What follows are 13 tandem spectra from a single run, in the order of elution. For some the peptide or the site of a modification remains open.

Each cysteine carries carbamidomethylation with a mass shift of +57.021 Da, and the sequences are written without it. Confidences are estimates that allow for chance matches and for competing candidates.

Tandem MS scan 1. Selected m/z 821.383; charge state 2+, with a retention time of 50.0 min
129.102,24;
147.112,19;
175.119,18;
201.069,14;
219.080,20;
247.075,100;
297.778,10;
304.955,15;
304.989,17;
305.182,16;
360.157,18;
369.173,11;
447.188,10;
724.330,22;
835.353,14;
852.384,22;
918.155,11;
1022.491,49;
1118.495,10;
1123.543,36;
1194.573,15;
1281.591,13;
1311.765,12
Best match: MDLSATGLQSNSMSAK picked at isotope +1 (prob. 0.99)
Theoretical neutral mass: 1639.7546 Da; Organism: Mus musculus
Ions assigned:
129.102,24 y1-H2O;
147.112,19 y1;
175.119,18 ?;
201.069,14 ?;
219.080,20 a2;
247.075,100 b2;
297.778,10 ?;
304.955,15 ?;
304.989,17 ?;
305.182,16 y3;
360.157,18 b3;
369.173,11 ?;
447.188,10 b4;
724.330,22 y7;
835.353,14 y8-NH3;
852.384,22 y8;
918.155,11 ?;
1022.491,49 y10;
1118.495,10 b11;
1123.543,36 y11;
1194.573,15 y12;
1281.591,13 y13;
1311.765,12 ?

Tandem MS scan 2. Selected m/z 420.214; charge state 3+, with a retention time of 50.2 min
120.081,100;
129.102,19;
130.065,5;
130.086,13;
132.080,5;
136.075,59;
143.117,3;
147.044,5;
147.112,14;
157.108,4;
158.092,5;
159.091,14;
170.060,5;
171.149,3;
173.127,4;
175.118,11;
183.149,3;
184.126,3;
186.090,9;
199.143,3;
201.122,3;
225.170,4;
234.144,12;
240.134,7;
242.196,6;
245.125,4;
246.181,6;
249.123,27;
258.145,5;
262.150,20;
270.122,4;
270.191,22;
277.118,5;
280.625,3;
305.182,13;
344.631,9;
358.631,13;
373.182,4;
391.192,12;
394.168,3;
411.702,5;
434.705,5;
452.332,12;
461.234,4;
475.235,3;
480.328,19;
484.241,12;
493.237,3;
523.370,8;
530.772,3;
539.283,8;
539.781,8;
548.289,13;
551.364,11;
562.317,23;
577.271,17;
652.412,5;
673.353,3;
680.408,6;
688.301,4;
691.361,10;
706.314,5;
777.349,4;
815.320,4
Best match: YGQISEVVVVK, carrying a calcium ion in place of two protons (+37.947 Da) at an undetermined site (prob. 0.50)
Ions assigned:
120.081,100 ?;
129.102,19 y1-H2O;
130.065,5 ?;
130.086,13 y1-NH3;
132.080,5 ?;
136.075,59 imm(Y);
143.117,3 ?;
147.044,5 ?;
147.112,14 y1;
157.108,4 ?;
158.092,5 ?;
159.091,14 ?;
170.060,5 ?;
171.149,3 ?;
173.127,4 y3^2;
175.118,11 ?;
183.149,3 ?;
184.126,3 ?;
186.090,9 ?;
199.143,3 ?;
201.122,3 ?;
225.170,4 ?;
234.144,12 ?;
240.134,7 ?;
242.196,6 ?;
245.125,4 ?;
246.181,6 y2;
249.123,27 ?;
258.145,5 ?;
262.150,20 ?;
270.122,4 ?;
270.191,22 ?;
277.118,5 ?;
280.625,3 ?;
305.182,13 ?;
344.631,9 ?;
358.631,13 ?;
373.182,4 ?;
391.192,12 ?;
394.168,3 ?;
411.702,5 ?;
434.705,5 ?;
452.332,12 ?;
461.234,4 ?;
475.235,3 ?;
480.328,19 ?;
484.241,12 ?;
493.237,3 ?;
523.370,8 ?;
530.772,3 ?;
539.283,8 y10-H2O^2;
539.781,8 y10-NH3^2;
548.289,13 y10^2;
551.364,11 ?;
562.317,23 ?;
577.271,17 ?;
652.412,5 ?;
673.353,3 ?;
680.408,6 ?;
688.301,4 ?;
691.361,10 ?;
706.314,5 ?;
777.349,4 ?;
815.320,4 b7

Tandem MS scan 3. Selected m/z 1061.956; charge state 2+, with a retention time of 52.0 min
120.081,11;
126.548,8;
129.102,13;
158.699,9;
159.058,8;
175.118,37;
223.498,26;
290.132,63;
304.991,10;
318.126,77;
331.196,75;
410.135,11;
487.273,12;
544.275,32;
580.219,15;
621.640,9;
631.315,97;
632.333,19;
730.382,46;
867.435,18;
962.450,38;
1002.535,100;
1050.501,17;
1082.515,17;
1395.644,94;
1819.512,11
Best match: MWFDM[Oxidation]PSENTHVSGPSQR picked at isotope +1 (prob. 0.99)
Theoretical neutral mass: 2120.9044 Da; Organism: Mus musculus
Ions assigned:
120.081,11 imm(F);
126.548,8 ?;
129.102,13 ?;
158.699,9 ?;
159.058,8 ?;
175.118,37 y1;
223.498,26 ?;
290.132,63 a2;
304.991,10 ?;
318.126,77 b2;
331.196,75 ?;
410.135,11 int(FDM[Oxidation]);
487.273,12 ?;
544.275,32 y5;
580.219,15 b4;
621.640,9 ?;
631.315,97 y6;
632.333,19 ?;
730.382,46 y7;
867.435,18 y8;
962.450,38 ?;
1002.535,100 ?;
1050.501,17 ?;
1082.515,17 y10;
1395.644,94 y13;
1819.512,11 ?

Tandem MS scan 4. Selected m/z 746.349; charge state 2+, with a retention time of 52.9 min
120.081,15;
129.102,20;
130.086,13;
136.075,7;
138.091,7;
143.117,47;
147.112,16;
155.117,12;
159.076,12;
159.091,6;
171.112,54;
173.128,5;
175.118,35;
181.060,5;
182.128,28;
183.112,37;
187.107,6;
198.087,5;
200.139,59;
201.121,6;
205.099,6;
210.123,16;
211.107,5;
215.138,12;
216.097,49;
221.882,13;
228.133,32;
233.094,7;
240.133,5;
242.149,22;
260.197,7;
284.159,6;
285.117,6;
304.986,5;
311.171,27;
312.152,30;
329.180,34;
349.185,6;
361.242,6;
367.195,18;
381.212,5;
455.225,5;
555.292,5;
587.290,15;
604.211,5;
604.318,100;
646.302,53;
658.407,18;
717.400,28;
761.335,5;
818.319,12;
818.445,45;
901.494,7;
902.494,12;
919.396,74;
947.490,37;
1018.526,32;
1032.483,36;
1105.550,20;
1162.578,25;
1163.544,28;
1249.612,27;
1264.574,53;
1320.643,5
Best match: QVTMLTGN[Deamidated]GGGWNR (prob. 0.98)
Theoretical neutral mass: 1490.6936 Da; Organism: Mus musculus
Ions assigned:
120.081,15 ?;
129.102,20 ?;
130.086,13 ?;
136.075,7 ?;
138.091,7 ?;
143.117,47 ?;
147.112,16 ?;
155.117,12 ?;
159.076,12 ?;
159.091,6 imm(W);
171.112,54 ?;
173.128,5 ?;
175.118,35 y1;
181.060,5 ?;
182.128,28 ?;
183.112,37 ?;
187.107,6 ?;
198.087,5 ?;
200.139,59 a2;
201.121,6 ?;
205.099,6 ?;
210.123,16 b2-H2O;
211.107,5 b2-NH3;
215.138,12 ?;
216.097,49 ?;
221.882,13 ?;
228.133,32 b2;
233.094,7 ?;
240.133,5 ?;
242.149,22 ?;
260.197,7 ?;
284.159,6 ?;
285.117,6 ?;
304.986,5 ?;
311.171,27 b3-H2O;
312.152,30 b3-NH3;
329.180,34 b3;
349.185,6 ?;
361.242,6 ?;
367.195,18 ?;
381.212,5 ?;
455.225,5 ?;
555.292,5 b5-H2O;
587.290,15 ?;
604.211,5 ?;
604.318,100 ?;
646.302,53 y6;
658.407,18 ?;
717.400,28 ?;
761.335,5 y7;
818.319,12 ?;
818.445,45 ?;
901.494,7 ?;
902.494,12 ?;
919.396,74 y9;
947.490,37 ?;
1018.526,32 ?;
1032.483,36 y10;
1105.550,20 ?;
1162.578,25 ?;
1163.544,28 y11;
1249.612,27 ?;
1264.574,53 y12;
1320.643,5 ?

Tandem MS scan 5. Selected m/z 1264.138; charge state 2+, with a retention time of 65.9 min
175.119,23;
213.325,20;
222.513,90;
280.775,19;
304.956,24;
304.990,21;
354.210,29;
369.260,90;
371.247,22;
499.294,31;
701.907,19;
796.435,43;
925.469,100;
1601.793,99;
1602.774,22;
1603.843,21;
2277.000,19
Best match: VLRPPGGGSNFSLGFDEPAEQPVR picked at isotope +1 (prob. 0.90)
Theoretical neutral mass: 2525.2663 Da; Organism: Mus musculus
Ions assigned:
175.119,23 y1;
213.325,20 ?;
222.513,90 ?;
280.775,19 ?;
304.956,24 ?;
304.990,21 ?;
354.210,29 y3-NH3;
369.260,90 b3;
371.247,22 y3;
499.294,31 y4;
701.907,19 ?;
796.435,43 y7;
925.469,100 y8;
1601.793,99 b16;
1602.774,22 ?;
1603.843,21 ?;
2277.000,19 ?

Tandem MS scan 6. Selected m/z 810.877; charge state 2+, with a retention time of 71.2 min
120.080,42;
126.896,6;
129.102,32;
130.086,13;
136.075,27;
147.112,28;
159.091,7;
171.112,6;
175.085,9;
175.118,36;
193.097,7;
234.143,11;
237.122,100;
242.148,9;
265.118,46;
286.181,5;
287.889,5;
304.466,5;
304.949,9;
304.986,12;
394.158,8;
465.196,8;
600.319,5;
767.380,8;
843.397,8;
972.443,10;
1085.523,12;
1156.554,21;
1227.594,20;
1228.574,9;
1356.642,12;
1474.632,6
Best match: TYEAALETIQNMSK + a sodium ion in place of a proton (+21.982 Da) (site open) (prob. 0.90)
Organism: Mus musculus
Ions assigned:
120.080,42 ?;
126.896,6 ?;
129.102,32 y1-H2O;
130.086,13 y1-NH3;
136.075,27 imm(Y);
147.112,28 y1;
159.091,7 ?;
171.112,6 ?;
175.085,9 ?;
175.118,36 ?;
193.097,7 ?;
234.143,11 y2;
237.122,100 a2;
242.148,9 int(IQ);
265.118,46 b2;
286.181,5 ?;
287.889,5 ?;
304.466,5 ?;
304.949,9 ?;
304.986,12 ?;
394.158,8 b3;
465.196,8 b4;
600.319,5 ?;
767.380,8 ?;
843.397,8 ?;
972.443,10 y8;
1085.523,12 y9;
1156.554,21 y10;
1227.594,20 y11;
1228.574,9 ?;
1356.642,12 y12;
1474.632,6 b13

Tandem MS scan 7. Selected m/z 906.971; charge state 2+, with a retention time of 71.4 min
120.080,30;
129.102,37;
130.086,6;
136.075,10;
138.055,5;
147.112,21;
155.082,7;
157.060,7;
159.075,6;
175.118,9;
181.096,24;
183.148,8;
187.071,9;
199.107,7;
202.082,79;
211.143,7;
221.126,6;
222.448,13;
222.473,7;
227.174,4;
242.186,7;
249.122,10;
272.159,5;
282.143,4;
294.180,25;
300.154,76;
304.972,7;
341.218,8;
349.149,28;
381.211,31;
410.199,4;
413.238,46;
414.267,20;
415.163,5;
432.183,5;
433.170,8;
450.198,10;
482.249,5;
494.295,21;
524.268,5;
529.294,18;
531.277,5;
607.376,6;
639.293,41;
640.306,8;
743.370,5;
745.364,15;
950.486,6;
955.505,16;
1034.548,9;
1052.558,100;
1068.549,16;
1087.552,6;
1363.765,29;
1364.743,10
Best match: SNFTPTLPPISEN[Deamidated]GPLK (prob. 0.99)
Theoretical neutral mass: 1811.9305 Da; Organism: Mus musculus
Ions assigned:
120.080,30 imm(F);
129.102,37 y1-H2O;
130.086,6 y1-NH3;
136.075,10 ?;
138.055,5 ?;
147.112,21 y1;
155.082,7 int(GP);
157.060,7 ?;
159.075,6 ?;
175.118,9 ?;
181.096,24 int(TP-H2O);
183.148,8 int(LP-CO);
187.071,9 ?;
199.107,7 int(TP);
202.082,79 b2;
211.143,7 int(LP);
221.126,6 int(FT-CO);
222.448,13 ?;
222.473,7 ?;
227.174,4 ?;
242.186,7 y2-H2O;
249.122,10 int(FT);
272.159,5 ?;
282.143,4 int(TPT-H2O);
294.180,25 ?;
300.154,76 int(TPT);
304.972,7 ?;
341.218,8 ?;
349.149,28 b3;
381.211,31 ?;
410.199,4 ?;
413.238,46 int(TPTL);
414.267,20 y4;
415.163,5 ?;
432.183,5 b4-H2O;
433.170,8 b4-NH3;
450.198,10 b4;
482.249,5 ?;
494.295,21 ?;
524.268,5 int(PPISE);
529.294,18 y5;
531.277,5 ?;
607.376,6 ?;
639.293,41 int(PPISEN[Deamidated]);
640.306,8 ?;
743.370,5 b7-H2O;
745.364,15 y7;
950.486,6 ?;
955.505,16 b9;
1034.548,9 y10-H2O;
1052.558,100 y10;
1068.549,16 ?;
1087.552,6 ?;
1363.765,29 y13;
1364.743,10 ?

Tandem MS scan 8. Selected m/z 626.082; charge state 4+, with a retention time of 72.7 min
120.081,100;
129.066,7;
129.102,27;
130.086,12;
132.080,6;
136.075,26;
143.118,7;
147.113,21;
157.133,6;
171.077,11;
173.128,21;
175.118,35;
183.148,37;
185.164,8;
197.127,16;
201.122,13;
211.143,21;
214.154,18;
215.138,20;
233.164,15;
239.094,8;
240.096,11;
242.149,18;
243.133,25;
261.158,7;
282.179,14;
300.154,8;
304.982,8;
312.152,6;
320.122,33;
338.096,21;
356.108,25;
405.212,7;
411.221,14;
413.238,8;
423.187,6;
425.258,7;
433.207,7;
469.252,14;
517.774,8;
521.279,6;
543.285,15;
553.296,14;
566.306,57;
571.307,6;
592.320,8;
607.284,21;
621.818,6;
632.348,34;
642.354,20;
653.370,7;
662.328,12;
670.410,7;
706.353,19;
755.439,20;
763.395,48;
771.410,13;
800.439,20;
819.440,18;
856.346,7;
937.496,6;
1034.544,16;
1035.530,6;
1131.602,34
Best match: QILESLSTSPLAEPPHFVEHIR picked at isotope +1 (prob. 0.90)
Theoretical neutral mass: 2499.3122 Da; Organism: Mus musculus
Ions assigned:
120.081,100 imm(F);
129.066,7 ?;
129.102,27 ?;
130.086,12 ?;
132.080,6 ?;
136.075,26 ?;
143.118,7 ?;
147.113,21 ?;
157.133,6 ?;
171.077,11 ?;
173.128,21 ?;
175.118,35 y1;
183.148,37 ?;
185.164,8 ?;
197.127,16 ?;
201.122,13 ?;
211.143,21 ?;
214.154,18 a2;
215.138,20 ?;
233.164,15 ?;
239.094,8 ?;
240.096,11 ?;
242.149,18 b2;
243.133,25 ?;
261.158,7 ?;
282.179,14 int(PLA);
300.154,8 ?;
304.982,8 ?;
312.152,6 ?;
320.122,33 ?;
338.096,21 ?;
356.108,25 ?;
405.212,7 ?;
411.221,14 int(PLAE);
413.238,8 ?;
423.187,6 ?;
425.258,7 y3;
433.207,7 ?;
469.252,14 y7^2;
517.774,8 y8^2;
521.279,6 ?;
543.285,15 ?;
553.296,14 b5-H2O;
566.306,57 y9^2;
571.307,6 b5;
592.320,8 ?;
607.284,21 ?;
621.818,6 y10-H2O^2;
632.348,34 ?;
642.354,20 ?;
653.370,7 y5;
662.328,12 ?;
670.410,7 ?;
706.353,19 ?;
755.439,20 ?;
763.395,48 ?;
771.410,13 ?;
800.439,20 y6;
819.440,18 ?;
856.346,7 ?;
937.496,6 y7;
1034.544,16 y8;
1035.530,6 ?;
1131.602,34 y9

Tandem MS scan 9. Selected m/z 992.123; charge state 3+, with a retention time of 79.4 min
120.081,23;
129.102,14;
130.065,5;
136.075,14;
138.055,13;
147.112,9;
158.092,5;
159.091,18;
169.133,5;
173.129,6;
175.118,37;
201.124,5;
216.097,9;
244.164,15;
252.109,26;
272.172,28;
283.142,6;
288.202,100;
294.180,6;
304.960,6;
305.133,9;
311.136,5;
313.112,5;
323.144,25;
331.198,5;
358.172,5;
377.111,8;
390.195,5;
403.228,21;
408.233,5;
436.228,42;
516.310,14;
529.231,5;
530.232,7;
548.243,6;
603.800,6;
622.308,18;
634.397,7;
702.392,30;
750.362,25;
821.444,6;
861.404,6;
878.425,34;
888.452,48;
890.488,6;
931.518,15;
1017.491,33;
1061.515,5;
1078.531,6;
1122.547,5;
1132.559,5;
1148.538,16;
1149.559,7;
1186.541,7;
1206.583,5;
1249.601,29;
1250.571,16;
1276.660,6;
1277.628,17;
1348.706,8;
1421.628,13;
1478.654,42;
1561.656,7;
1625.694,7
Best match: HNAIWQQISAGAAM[Oxidation]GGDTMEGEWIDLR picked at isotope +1 (prob. 0.99)
Theoretical neutral mass: 2972.3545 Da; Organism: Mus musculus
Ions assigned:
120.081,23 ?;
129.102,14 ?;
130.065,5 ?;
136.075,14 ?;
138.055,13 ?;
147.112,9 ?;
158.092,5 y1-NH3;
159.091,18 imm(W);
169.133,5 ?;
173.129,6 int(IS-CO);
175.118,37 y1;
201.124,5 int(IS);
216.097,9 int(SAG);
244.164,15 ?;
252.109,26 b2;
272.172,28 ?;
283.142,6 ?;
288.202,100 y2;
294.180,6 ?;
304.960,6 ?;
305.133,9 b3-H2O;
311.136,5 ?;
313.112,5 ?;
323.144,25 b3;
331.198,5 ?;
358.172,5 ?;
377.111,8 int(M[Oxidation]GGD);
390.195,5 ?;
403.228,21 y3;
408.233,5 a4;
436.228,42 b4;
516.310,14 y4;
529.231,5 ?;
530.232,7 ?;
548.243,6 ?;
603.800,6 b11^2;
622.308,18 b5;
634.397,7 ?;
702.392,30 y5;
750.362,25 b6;
821.444,6 ?;
861.404,6 b7-NH3;
878.425,34 b7;
888.452,48 y7;
890.488,6 ?;
931.518,15 ?;
1017.491,33 y8;
1061.515,5 b9-NH3;
1078.531,6 b9;
1122.547,5 ?;
1132.559,5 b10-NH3;
1148.538,16 y9;
1149.559,7 b10;
1186.541,7 ?;
1206.583,5 b11;
1249.601,29 y10;
1250.571,16 ?;
1276.660,6 ?;
1277.628,17 b12;
1348.706,8 ?;
1421.628,13 y12;
1478.654,42 y13;
1561.656,7 ?;
1625.694,7 y14

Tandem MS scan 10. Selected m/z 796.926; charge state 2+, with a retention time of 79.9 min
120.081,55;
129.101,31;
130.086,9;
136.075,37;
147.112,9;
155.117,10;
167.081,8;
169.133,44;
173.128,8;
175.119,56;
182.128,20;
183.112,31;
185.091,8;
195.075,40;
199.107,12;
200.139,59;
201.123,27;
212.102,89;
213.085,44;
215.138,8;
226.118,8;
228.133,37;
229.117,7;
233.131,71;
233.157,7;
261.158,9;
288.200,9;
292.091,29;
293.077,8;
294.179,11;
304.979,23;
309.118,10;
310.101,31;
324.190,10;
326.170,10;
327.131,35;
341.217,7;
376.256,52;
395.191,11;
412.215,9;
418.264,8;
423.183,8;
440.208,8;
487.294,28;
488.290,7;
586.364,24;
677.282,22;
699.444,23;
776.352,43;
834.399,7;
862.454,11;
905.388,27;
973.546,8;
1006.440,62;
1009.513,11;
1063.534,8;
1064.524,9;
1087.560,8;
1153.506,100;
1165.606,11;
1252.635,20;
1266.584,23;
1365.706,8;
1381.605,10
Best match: QVLSGVFTDVEASLK (prob. 0.75)
Ions assigned:
120.081,55 imm(F);
129.101,31 y1-H2O;
130.086,9 y1-NH3;
136.075,37 ?;
147.112,9 y1;
155.117,10 ?;
167.081,8 ?;
169.133,44 ?;
173.128,8 ?;
175.119,56 ?;
182.128,20 ?;
183.112,31 ?;
185.091,8 ?;
195.075,40 ?;
199.107,12 ?;
200.139,59 a2;
201.123,27 ?;
212.102,89 ?;
213.085,44 ?;
215.138,8 ?;
226.118,8 ?;
228.133,37 b2;
229.117,7 ?;
233.131,71 ?;
233.157,7 ?;
261.158,9 ?;
288.200,9 ?;
292.091,29 ?;
293.077,8 ?;
294.179,11 ?;
304.979,23 ?;
309.118,10 ?;
310.101,31 ?;
324.190,10 b3-NH3;
326.170,10 ?;
327.131,35 ?;
341.217,7 b3;
376.256,52 ?;
395.191,11 ?;
412.215,9 ?;
418.264,8 y4;
423.183,8 ?;
440.208,8 ?;
487.294,28 ?;
488.290,7 ?;
586.364,24 ?;
677.282,22 ?;
699.444,23 ?;
776.352,43 ?;
834.399,7 ?;
862.454,11 y8;
905.388,27 ?;
973.546,8 ?;
1006.440,62 ?;
1009.513,11 y9;
1063.534,8 ?;
1064.524,9 ?;
1087.560,8 ?;
1153.506,100 ?;
1165.606,11 y11;
1252.635,20 y12;
1266.584,23 ?;
1365.706,8 ?;
1381.605,10 ?

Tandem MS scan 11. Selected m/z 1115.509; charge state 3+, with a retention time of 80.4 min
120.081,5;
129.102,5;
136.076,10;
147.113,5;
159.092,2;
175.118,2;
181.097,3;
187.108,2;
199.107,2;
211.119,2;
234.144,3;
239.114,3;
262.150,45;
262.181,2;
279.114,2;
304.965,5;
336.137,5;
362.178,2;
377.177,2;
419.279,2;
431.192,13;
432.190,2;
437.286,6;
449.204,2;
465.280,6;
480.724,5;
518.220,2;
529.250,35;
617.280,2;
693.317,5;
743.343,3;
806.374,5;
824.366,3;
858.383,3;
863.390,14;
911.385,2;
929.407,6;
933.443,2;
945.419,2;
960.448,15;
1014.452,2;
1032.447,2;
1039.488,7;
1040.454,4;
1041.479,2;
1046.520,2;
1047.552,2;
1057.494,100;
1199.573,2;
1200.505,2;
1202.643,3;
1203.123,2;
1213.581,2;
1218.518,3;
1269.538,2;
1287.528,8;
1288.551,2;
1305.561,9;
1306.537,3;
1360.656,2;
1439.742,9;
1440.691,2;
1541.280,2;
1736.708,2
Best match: VSGPDSSLDSSWSPTYSVMFGVPPGPTNEMSK picked at isotope +1 (prob. 0.90)
Theoretical neutral mass: 3342.5061 Da; Organism: Mus musculus
Ions assigned:
120.081,5 imm(F);
129.102,5 y1-H2O;
136.076,10 imm(Y);
147.113,5 y1;
159.092,2 imm(W);
175.118,2 ?;
181.097,3 int(PT-H2O);
187.108,2 b2;
199.107,2 int(PT);
211.119,2 ?;
234.144,3 y2;
239.114,3 ?;
262.150,45 ?;
262.181,2 ?;
279.114,2 int(MF);
304.965,5 ?;
336.137,5 int(MFG);
362.178,2 ?;
377.177,2 ?;
419.279,2 ?;
431.192,13 ?;
432.190,2 ?;
437.286,6 ?;
449.204,2 int(SPTY);
465.280,6 ?;
480.724,5 y9^2;
518.220,2 ?;
529.250,35 y10^2;
617.280,2 ?;
693.317,5 ?;
743.343,3 ?;
806.374,5 y7;
824.366,3 ?;
858.383,3 b9;
863.390,14 y8;
911.385,2 ?;
929.407,6 ?;
933.443,2 ?;
945.419,2 b10;
960.448,15 y9;
1014.452,2 b11-H2O;
1032.447,2 b11;
1039.488,7 y10-H2O;
1040.454,4 y10-NH3;
1041.479,2 ?;
1046.520,2 ?;
1047.552,2 ?;
1057.494,100 y10;
1199.573,2 ?;
1200.505,2 b12-H2O;
1202.643,3 ?;
1203.123,2 ?;
1213.581,2 y12;
1218.518,3 b12;
1269.538,2 ?;
1287.528,8 b13-H2O;
1288.551,2 ?;
1305.561,9 b13;
1306.537,3 ?;
1360.656,2 y13;
1439.742,9 ?;
1440.691,2 ?;
1541.280,2 ?;
1736.708,2 ?

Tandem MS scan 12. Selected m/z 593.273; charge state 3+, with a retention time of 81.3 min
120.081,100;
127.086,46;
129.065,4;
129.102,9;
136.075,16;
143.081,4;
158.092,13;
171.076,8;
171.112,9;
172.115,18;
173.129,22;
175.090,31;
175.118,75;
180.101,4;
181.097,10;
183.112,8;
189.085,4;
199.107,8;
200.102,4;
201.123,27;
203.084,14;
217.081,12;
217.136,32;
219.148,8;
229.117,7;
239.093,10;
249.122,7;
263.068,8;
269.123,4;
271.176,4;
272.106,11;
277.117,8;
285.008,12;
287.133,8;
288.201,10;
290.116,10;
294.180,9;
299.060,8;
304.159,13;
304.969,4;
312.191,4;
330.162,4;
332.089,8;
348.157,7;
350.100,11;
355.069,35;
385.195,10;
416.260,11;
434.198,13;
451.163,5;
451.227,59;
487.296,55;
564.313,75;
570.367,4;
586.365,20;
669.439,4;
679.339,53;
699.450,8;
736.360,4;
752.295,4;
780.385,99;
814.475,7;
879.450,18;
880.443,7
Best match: AMSIM[Oxidation]N[Deamidated]SFVTDIFER (prob. 0.95)
Theoretical neutral mass: 1776.8063 Da; Organism: Mus musculus
Ions assigned:
120.081,100 imm(F);
127.086,46 ?;
129.065,4 ?;
129.102,9 ?;
136.075,16 ?;
143.081,4 ?;
158.092,13 y1-NH3;
171.076,8 ?;
171.112,9 ?;
172.115,18 ?;
173.129,22 int(SI-CO);
175.090,31 a2;
175.118,75 y1;
180.101,4 ?;
181.097,10 ?;
183.112,8 int(SI-H2O);
189.085,4 int(TD-CO);
199.107,8 ?;
200.102,4 ?;
201.123,27 int(SI);
203.084,14 b2;
217.081,12 int(TD);
217.136,32 ?;
219.148,8 ?;
229.117,7 int(DI);
239.093,10 ?;
249.122,7 int(FE-CO);
263.068,8 int(M[Oxidation]N[Deamidated]);
269.123,4 ?;
271.176,4 ?;
272.106,11 b3-H2O;
277.117,8 int(FE);
285.008,12 ?;
287.133,8 y2-NH3;
288.201,10 ?;
290.116,10 b3;
294.180,9 ?;
299.060,8 ?;
304.159,13 y2;
304.969,4 ?;
312.191,4 ?;
330.162,4 int(TDI);
332.089,8 int(M[Oxidation]N[Deamidated]S-H2O);
348.157,7 int(SIM[Oxidation]);
350.100,11 int(M[Oxidation]N[Deamidated]S);
355.069,35 ?;
385.195,10 ?;
416.260,11 ?;
434.198,13 y3-NH3;
451.163,5 ?;
451.227,59 y3;
487.296,55 ?;
564.313,75 y4;
570.367,4 ?;
586.365,20 ?;
669.439,4 ?;
679.339,53 y5;
699.450,8 ?;
736.360,4 ?;
752.295,4 b7;
780.385,99 y6;
814.475,7 ?;
879.450,18 y7;
880.443,7 ?

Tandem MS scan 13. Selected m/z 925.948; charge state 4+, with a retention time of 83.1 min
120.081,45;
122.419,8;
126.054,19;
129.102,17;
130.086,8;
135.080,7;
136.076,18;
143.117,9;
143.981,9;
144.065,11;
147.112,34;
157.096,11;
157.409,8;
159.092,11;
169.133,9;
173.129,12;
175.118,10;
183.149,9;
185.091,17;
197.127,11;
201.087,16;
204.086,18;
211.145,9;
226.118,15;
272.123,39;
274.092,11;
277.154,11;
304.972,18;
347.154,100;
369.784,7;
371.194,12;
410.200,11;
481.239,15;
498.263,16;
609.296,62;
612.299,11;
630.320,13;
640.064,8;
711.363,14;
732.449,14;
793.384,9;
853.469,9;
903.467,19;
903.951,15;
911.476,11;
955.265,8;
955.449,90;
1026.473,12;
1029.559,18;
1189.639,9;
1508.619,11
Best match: AEAVATSVLTQMADQSTEPALSQIVMAPPSQAQPSGS picked at isotope +2 (prob. 0.50)
Ions assigned:
120.081,45 ?;
122.419,8 ?;
126.054,19 ?;
129.102,17 ?;
130.086,8 ?;
135.080,7 ?;
136.076,18 ?;
143.117,9 ?;
143.981,9 ?;
144.065,11 ?;
147.112,34 ?;
157.096,11 ?;
157.409,8 ?;
159.092,11 ?;
169.133,9 ?;
173.129,12 ?;
175.118,10 ?;
183.149,9 ?;
185.091,17 ?;
197.127,11 ?;
201.087,16 b2;
204.086,18 ?;
211.145,9 ?;
226.118,15 ?;
272.123,39 b3;
274.092,11 ?;
277.154,11 ?;
304.972,18 ?;
347.154,100 y4;
369.784,7 ?;
371.194,12 b4;
410.200,11 int(PPSQ);
481.239,15 int(PPSQA);
498.263,16 ?;
609.296,62 int(PPSQAQ);
612.299,11 b7-H2O;
630.320,13 b7;
640.064,8 ?;
711.363,14 b8-H2O;
732.449,14 ?;
793.384,9 ?;
853.469,9 ?;
903.467,19 ?;
903.951,15 ?;
911.476,11 ?;
955.265,8 ?;
955.449,90 y10;
1026.473,12 y11;
1029.559,18 ?;
1189.639,9 ?;
1508.619,11 ?

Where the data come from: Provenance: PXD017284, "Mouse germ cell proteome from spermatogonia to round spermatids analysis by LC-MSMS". The sample comes from Mus musculus. The sample: material: male germ cells; fraction: fraction 3. For digestion, trypsin was used. The mass spectrometer used was Q Exactive HF, with HCD as the fragmentation method.